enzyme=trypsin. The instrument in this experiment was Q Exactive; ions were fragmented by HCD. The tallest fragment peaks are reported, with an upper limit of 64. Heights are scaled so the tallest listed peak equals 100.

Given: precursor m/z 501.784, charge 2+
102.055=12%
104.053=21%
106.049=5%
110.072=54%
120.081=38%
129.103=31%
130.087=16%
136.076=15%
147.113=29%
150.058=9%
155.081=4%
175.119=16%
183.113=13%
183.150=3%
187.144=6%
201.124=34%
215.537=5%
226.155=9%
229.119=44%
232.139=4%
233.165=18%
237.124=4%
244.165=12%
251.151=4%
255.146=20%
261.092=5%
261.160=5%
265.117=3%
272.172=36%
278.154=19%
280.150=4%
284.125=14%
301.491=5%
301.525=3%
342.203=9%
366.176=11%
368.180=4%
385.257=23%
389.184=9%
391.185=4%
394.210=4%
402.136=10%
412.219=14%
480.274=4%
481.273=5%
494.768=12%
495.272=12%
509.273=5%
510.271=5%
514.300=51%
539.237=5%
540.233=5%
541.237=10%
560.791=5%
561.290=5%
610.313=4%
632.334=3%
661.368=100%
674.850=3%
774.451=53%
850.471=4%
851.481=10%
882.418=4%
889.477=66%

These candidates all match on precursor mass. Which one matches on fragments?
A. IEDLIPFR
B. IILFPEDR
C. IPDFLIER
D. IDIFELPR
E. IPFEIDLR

The answer is D. b and y ion matches: 2 for A, 2 for B, 2 for C, 9 for D and 2 for E.

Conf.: 0.99
Peaks accounted for: 102.055: imm. E | 120.081: imm. F | 175.119: y1+ | 201.124: a2+ | 229.119: b2+ | 233.165: internal IF-CO | 255.146: y2-NH3+ | 261.160: internal IF | 272.172: y2+ | 342.203: b3+ | 385.257: y3+ | 514.300: y4+ | 661.368: y5+ | 774.451: y6+ | 889.477: y7+